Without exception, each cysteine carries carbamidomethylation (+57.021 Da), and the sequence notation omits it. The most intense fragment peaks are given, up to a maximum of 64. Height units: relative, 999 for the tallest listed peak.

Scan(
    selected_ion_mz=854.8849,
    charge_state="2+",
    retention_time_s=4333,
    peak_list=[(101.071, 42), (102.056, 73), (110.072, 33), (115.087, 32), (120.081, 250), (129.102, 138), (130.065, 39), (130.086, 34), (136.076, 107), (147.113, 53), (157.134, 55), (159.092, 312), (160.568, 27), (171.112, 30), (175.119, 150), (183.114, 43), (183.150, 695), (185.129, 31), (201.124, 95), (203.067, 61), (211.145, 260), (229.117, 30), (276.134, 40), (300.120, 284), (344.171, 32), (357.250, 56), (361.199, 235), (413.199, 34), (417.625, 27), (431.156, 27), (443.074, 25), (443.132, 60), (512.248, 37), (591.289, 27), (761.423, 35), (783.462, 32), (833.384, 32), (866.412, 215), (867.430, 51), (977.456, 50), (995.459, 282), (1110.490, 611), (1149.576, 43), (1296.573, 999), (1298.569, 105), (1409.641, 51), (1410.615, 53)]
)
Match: SDPIWDEFQTEWR
Estimated confidence: very high
Alternatives: none found
PTMs: none
Chemical formula: C78H105N19O25
Monoisotopic mass: 1707.7529 Da
Matched intensity: 79%
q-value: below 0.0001
Neutral mass: 1707.755 Da
Stretches of unproven order: S1-D2, F8-Q9, T10-E11
Interpreted peaks:
m/z 101.071: Imm-Q
m/z 102.056: Imm-E
m/z 120.081: Imm-F
m/z 159.092: Imm-W
m/z 175.119: y1
m/z 183.150: internal PI-CO
m/z 203.067: b2
m/z 211.145: internal PI
m/z 276.134: internal FQ
m/z 300.120: b3
m/z 344.171: y2-NH3
m/z 361.199: y2
m/z 413.199: b4
m/z 431.156: internal WDE
m/z 512.248: internal DPIW
m/z 591.289: y4
m/z 866.412: y6
m/z 977.456: y7-H2O
m/z 995.459: y7
m/z 1110.490: y8
m/z 1296.573: y9
m/z 1409.641: y10

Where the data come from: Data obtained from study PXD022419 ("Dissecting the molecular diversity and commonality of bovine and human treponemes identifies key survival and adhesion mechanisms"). Experimental condition: material: cell pellet. Proteolytic enzyme: trypsin. These spectra were measured on Q Exactive.